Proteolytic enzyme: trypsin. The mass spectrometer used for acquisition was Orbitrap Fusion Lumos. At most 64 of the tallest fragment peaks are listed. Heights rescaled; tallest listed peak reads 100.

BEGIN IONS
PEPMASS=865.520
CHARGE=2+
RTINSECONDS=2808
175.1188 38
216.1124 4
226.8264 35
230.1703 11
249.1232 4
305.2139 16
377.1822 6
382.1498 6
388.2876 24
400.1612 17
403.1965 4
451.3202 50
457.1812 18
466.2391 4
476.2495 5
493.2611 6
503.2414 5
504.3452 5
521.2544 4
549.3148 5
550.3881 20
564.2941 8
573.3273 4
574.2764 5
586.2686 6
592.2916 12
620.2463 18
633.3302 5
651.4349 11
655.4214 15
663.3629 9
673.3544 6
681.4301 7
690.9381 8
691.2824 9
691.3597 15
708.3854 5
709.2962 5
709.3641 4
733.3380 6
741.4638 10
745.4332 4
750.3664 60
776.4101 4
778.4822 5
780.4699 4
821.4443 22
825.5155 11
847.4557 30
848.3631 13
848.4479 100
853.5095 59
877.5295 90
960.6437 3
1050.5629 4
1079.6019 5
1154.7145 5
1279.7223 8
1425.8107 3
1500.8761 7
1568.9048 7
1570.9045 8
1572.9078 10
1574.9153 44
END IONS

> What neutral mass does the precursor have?
M = (m/z − 1.00728) × 2 = 1729.025 Da.

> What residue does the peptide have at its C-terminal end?
K, lysine.

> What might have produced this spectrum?
TFTAK[+304.2071]PETVK[+304.2071]
Confidence: 99%
Not ruled out: n/a

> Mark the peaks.
* 249.1232 = b2
* 305.2139 = cleaved tag
* 403.1965 = b4-H2O
* 451.3202 = y1
* 550.3881 = y2
* 651.4349 = y3
* 655.4214 = y6++
* 690.9381 = y7++
* 741.4638 = y8++
* 825.5155 = a5
* 853.5095 = b5
* 877.5295 = y5
* 1079.6019 = b7
* 1279.7223 = b9

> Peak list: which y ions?
y1, y2, y3, y5, y6, y7 and y8.

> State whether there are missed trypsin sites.
No missed cleavages.

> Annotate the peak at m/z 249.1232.
The peak at m/z 249.1232 is the ion b2, which here means the first 2 residues (TF), charge 1+.

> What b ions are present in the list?
b2, b5, b7 and b9.